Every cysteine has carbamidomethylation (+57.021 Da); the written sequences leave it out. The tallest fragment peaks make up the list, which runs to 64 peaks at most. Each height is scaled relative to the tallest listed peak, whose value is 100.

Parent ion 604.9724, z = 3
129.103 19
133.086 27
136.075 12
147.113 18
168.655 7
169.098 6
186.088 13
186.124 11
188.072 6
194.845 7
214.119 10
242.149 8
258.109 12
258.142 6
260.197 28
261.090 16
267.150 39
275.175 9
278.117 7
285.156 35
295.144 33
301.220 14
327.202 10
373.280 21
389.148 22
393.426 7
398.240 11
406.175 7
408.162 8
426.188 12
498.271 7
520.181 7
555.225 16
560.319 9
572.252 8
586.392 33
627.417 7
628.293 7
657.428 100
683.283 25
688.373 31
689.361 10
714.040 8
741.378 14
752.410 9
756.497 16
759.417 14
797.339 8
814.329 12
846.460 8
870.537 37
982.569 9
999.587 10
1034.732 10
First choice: FFMEQMENVANVILK, 99%
Chemical formula: C82H129N19O23S2
Precursor error: +0.2 ppm
Bonds covered: 12 of 14
Protein's organism: Segatella baroniae
Neutral mass: 1811.895 Da
Order not fixed by the main ion series: N11-V12
Peak identities:
657.428 y6
267.150 a2
870.537 y8
285.156 internal-NVA
295.144 b2
586.392 y5
260.197 y2
683.283 b5
389.148 internal-MEQ
373.280 y3
129.103 y1-H2O
147.113 y1
555.225 b4
261.090 internal-ME
756.497 y7
186.088 internal-AN
258.109 internal-EQ
426.188 b3
814.329 b6
398.240 internal-ANVI
186.124 internal-NV-CO
214.119 internal-NV
999.587 y9
327.202 internal-NVI
982.569 y9-NH3

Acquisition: Source species: Segatella baroniae B14. Enzyme used for proteolysis: trypsin. Spectra were acquired by HCD fragmentation; the instrument was Q Exactive HF.